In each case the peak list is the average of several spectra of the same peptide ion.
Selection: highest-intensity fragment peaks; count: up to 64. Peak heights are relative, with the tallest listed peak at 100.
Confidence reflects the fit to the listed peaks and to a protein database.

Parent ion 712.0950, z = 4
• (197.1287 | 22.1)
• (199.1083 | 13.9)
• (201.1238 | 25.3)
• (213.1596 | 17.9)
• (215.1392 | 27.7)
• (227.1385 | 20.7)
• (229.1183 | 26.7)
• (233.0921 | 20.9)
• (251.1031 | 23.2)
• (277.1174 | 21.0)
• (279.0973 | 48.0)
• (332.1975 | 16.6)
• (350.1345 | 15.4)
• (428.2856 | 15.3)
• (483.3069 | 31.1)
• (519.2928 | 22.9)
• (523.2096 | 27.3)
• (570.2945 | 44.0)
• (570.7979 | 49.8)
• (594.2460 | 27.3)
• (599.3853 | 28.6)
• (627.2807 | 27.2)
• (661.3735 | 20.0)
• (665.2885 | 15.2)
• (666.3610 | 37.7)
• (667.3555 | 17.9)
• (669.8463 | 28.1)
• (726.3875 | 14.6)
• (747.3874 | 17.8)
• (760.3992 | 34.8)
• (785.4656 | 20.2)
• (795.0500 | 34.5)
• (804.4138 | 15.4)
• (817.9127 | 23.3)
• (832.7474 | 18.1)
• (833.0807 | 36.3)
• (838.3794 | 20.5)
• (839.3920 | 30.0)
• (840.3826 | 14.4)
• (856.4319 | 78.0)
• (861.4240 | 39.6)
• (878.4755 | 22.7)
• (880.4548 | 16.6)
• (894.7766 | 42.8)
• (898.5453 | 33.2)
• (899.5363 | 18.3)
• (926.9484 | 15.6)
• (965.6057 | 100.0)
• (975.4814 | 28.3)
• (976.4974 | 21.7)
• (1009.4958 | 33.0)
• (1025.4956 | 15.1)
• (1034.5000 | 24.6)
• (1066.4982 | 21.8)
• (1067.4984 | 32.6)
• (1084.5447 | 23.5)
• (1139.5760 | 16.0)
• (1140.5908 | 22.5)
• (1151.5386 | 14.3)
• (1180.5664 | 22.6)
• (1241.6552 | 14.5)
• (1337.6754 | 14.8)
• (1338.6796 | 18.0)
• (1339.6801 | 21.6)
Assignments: y4 523.21; y5 594.25; y6 665.29; y10 1151.54; y13++ 760.40; y14++ 817.91; y15++ 861.42; y16++ 926.95; y17++ 975.48; y20+++ 795.05; y21+++ 832.75; y22+++ 856.43; y23+++ 894.78; b2 279.10; b3 350.13; b17++ 1034.50; b14-NH3++ 839.39; b17-H2O++ 1025.50; a2 251.10; y21+++ M+1 833.08
Matches:
1. YDALNRYPMSDVLRPFELAAGMC[Carbamidomethyl]R (confidence 99%)
Chemical formula: C124H193N35O36S3; Calculated monoisotopic mass: 2844.3510 Da; Protein's organism: Escherichia coli; Order not fixed by the main ion series: N5-Y7, V12-R14, P15-E17, G21-R24

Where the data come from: The sample material stems from Escherichia coli. Note that fragmentation was by HCD.